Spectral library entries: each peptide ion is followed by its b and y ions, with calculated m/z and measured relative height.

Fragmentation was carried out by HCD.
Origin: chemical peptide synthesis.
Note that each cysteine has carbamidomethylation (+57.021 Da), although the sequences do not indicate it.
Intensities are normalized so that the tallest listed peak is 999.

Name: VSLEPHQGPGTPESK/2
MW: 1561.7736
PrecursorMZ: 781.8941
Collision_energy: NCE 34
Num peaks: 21
147.113 175 y1+
187.108 173 b2+
234.145 609 y2+
300.192 140 b3+
429.234 169 b4+
460.240 820 y4+
519.254 315 y10++
561.288 64 y5+
567.781 765 y11++
632.302 76 y12++
663.346 154 b6+
715.362 286 y7+
732.360 96 y14++
772.384 738 y8+
791.405 160 b7+
848.426 104 b8+
900.442 266 y9+
1037.501 186 y10+
1103.548 187 b11+
1134.554 999 y11+
1329.643 91 b13+

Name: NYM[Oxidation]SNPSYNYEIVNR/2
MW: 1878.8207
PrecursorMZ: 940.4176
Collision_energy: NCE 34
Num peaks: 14
175.119 418 y1+
278.114 283 b2+
289.162 220 y2+
388.230 218 y3+
425.149 275 b3+
501.314 225 y4+
512.181 87 b4+
630.357 127 y5+
793.420 164 y6+
907.463 231 y7+
1070.526 128 y8+
1157.559 124 y9+
1254.611 999 y10+
1455.686 153 y12+

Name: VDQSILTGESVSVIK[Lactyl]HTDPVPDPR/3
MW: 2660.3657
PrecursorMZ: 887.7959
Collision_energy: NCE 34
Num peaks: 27
175.119 55 y1+
215.103 35 b2+
272.172 999 y2+
343.161 59 b3+
398.203 9 y7++
430.193 55 b4+
484.251 20 y4+
543.277 19 b5+
680.373 187 y6+
757.409 8 b7+
766.907 8 y13++
795.400 15 y7+
859.957 13 y15++
896.447 34 y8+
924.479 5 y16++
952.989 28 y17++
1003.513 26 y18++
1033.506 71 y9+
1060.055 29 y19++
1116.597 7 y20++
1160.113 5 y21++
1233.622 53 y10+
1346.706 47 y11+
1445.775 11 y12+
1532.807 28 y13+
1718.907 9 y15+
1847.950 38 y16+

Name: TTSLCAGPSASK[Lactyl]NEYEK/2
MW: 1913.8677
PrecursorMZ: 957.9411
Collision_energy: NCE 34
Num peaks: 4
682.304 374 y5+
1224.574 725 y10+
1281.596 999 y11+
1352.633 496 y12+

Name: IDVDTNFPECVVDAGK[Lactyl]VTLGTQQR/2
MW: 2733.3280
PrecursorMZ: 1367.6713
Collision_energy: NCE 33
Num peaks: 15
175.119 524 y1+
229.118 237 b2+
303.178 111 y2+
328.187 117 b3+
431.236 205 y3+
589.305 929 y5+
702.389 352 y6+
803.437 999 y7+
805.373 191 b7+
902.505 380 y8+
1102.621 164 y9+
1159.643 522 y10+
1230.680 794 y11+
1345.707 577 y12+
1444.775 404 y13+

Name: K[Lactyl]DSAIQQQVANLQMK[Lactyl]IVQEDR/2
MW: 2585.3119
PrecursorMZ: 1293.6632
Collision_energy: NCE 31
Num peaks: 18
175.119 482 y1+
290.146 281 y2+
316.150 77 b2+
419.188 482 y3+
474.219 667 b4+
547.247 997 y4+
587.304 337 b5+
646.315 831 y5+
715.362 185 b6+
814.409 232 b14++
843.421 999 b7+
936.486 180 y15++
959.516 754 y7+
971.479 176 b8+
1070.548 304 b9+
1090.556 93 y8+
1615.847 79 y13+
1743.906 307 y14+

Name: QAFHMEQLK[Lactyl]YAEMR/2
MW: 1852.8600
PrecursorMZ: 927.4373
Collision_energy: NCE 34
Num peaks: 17
175.119 999 y1+
200.103 140 b2+
306.159 299 y2+
347.171 163 b3+
435.202 75 y3+
484.230 58 b4+
506.239 118 y4+
615.271 54 b5+
669.302 157 y5+
754.355 203 y11++
827.889 78 y12++
869.419 232 y6+
982.503 227 y7+
1110.561 301 y8+
1239.604 639 y9+
1370.644 712 y10+
1507.703 206 y11+

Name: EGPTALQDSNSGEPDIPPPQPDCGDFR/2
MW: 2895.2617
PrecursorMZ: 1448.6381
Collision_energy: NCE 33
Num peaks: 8
322.187 150 y2+
654.266 153 y5+
866.346 173 y7+
1091.458 127 y9+
1188.510 263 y10+
1285.563 999 y11+
1286.550 537 b13+
1610.727 152 y14+

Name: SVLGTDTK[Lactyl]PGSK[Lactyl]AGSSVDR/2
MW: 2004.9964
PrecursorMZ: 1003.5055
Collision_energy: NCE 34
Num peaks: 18
175.119 108 y1+
187.108 88 b2+
290.146 14 y2+
300.192 27 b3+
357.213 22 b4+
476.246 22 y4+
566.783 57 y11++
620.300 73 y6+
691.337 68 y7+
874.452 22 b8+
891.453 43 y8+
1035.506 42 y10+
1115.558 51 b11+
1132.559 999 y11+
1332.675 71 y12+
1433.723 76 y13+
1548.750 55 y14+
1706.819 32 y16+